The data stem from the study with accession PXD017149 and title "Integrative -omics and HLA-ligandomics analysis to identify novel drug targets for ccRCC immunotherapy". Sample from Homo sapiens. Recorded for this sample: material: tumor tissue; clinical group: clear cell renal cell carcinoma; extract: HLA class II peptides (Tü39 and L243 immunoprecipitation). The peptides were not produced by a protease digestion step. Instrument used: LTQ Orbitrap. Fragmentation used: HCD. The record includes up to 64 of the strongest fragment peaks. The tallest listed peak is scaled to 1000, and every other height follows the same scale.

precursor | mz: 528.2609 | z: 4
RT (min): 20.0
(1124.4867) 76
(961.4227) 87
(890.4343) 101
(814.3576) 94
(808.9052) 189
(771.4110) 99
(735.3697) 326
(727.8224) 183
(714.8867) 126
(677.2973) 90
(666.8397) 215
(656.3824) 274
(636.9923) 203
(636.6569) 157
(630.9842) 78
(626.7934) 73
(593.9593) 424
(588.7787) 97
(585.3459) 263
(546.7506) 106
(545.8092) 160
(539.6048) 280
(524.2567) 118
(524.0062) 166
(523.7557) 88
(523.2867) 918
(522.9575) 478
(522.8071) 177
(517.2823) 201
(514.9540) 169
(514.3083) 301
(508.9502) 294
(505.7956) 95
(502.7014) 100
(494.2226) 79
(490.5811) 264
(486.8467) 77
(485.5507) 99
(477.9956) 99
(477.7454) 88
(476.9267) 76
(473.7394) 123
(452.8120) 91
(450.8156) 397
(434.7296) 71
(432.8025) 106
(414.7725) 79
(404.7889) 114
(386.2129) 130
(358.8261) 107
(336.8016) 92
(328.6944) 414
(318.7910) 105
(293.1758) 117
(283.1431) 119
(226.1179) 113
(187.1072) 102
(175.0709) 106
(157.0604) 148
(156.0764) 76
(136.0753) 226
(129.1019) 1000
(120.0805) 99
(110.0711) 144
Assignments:
| m/z | ion |
|---|---|
| 386.2129 | y4 |
| 514.3083 | y5 +K |
| 585.3459 | y6 +A |
| 293.1758 | y6^2 |
| 656.3824 | y7 +A |
| 328.6944 | y7^2 |
| 771.4110 | y8 +D |
| 666.8397 | y13^2 |
| 735.3697 | y14^2 +H |
| 490.5811 | y14^3 |
| 808.9052 | y15^2 +F |
| 539.6048 | y15^3 |
| 890.4343 | y16^2 +Y |
| 593.9593 | y16^3 |
| 636.6569 | y17^3 +K |
| 477.7454 | y17^4 |
| 494.2226 | b4 |
| 588.7787 | b10^2 |
| 727.8224 | b12^2 +YD |
| 485.5507 | b12^3 |
| 175.0709 | a2 |
| 523.7557 | precursor-H2O^4 |
| 524.0062 | precursor-NH3^4 |
| 110.0711 | imm(H) |
| 120.0805 | imm(F) |
| 136.0753 | imm(Y) |
| 477.9956 | y17^4 iso1 |
| 524.2567 | precursor-NH3^4 iso1 |
| 636.9923 | y17^3 iso1 |
Proposed peptide: SDKYFHARGNYDAAKRGPG
ID confidence: 99%
PTMs: none
Chemical formula: C92H136N30O28
Calculated monoisotopic mass: 2109.0140 Da
Precursor error: +0.2 ppm
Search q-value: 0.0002
Measured neutral mass: 2109.014 Da